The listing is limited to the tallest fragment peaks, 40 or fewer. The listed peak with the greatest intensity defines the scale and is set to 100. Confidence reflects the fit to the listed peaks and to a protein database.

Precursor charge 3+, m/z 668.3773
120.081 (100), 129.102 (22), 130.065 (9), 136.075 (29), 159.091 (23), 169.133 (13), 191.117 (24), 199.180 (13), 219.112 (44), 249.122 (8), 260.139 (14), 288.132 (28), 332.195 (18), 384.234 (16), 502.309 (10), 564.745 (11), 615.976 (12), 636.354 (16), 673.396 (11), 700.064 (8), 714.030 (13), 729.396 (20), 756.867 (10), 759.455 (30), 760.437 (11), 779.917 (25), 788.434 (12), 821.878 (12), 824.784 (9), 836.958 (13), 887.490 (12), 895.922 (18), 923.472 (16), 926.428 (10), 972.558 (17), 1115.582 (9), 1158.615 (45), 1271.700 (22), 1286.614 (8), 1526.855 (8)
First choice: FALITWIGENVSGLQRAK
Certainty: 99%
Mods: none
Elemental formula: C92H147N25O25
Theoretical neutral mass: 2002.1000 Da
Precursor error: +5.0 ppm
Matched intensity: 57%
Protein match: Coactosin-like protein (COTL1, Q14019)
Organism: Homo sapiens
Order not shown by the fragments: F1-A2, G8-E9, N10-L14, Q15-K18
Annotation:
120.081 (100) imm. F, 129.102 (22) y1-H2O, 130.065 (9) n/a, 136.075 (29) n/a, 159.091 (23) imm. W, 169.133 (13) n/a, 191.117 (24) a2, 199.180 (13) n/a, 219.112 (44) b2, 249.122 (8) n/a, 260.139 (14) internal TW-CO, 288.132 (28) internal TW, 332.195 (18) b3, 384.234 (16) n/a, 502.309 (10) y4, 564.745 (11) n/a, 615.976 (12) n/a, 636.354 (16) y12^2, 673.396 (11) n/a, 700.064 (8) n/a, 714.030 (13) n/a, 729.396 (20) y13^2, 756.867 (10) n/a, 759.455 (30) n/a, 760.437 (11) n/a, 779.917 (25) y14^2, 788.434 (12) n/a, 821.878 (12) n/a, 824.784 (9) n/a, 836.958 (13) n/a, 887.490 (12) n/a, 895.922 (18) n/a, 923.472 (16) n/a, 926.428 (10) n/a, 972.558 (17) y9, 1115.582 (9) n/a, 1158.615 (45) y11, 1271.700 (22) y12, 1286.614 (8) n/a, 1526.855 (8) n/a

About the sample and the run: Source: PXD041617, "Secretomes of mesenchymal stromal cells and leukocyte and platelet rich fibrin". The origin of the sample is Homo sapiens. Experimental condition: material: L-PRF conditioned medium; extract: conditioned medium, 3 kDa ultrafiltration. enzyme=trypsin. Instrument and fragmentation method: LTQ Orbitrap Elite, HCD.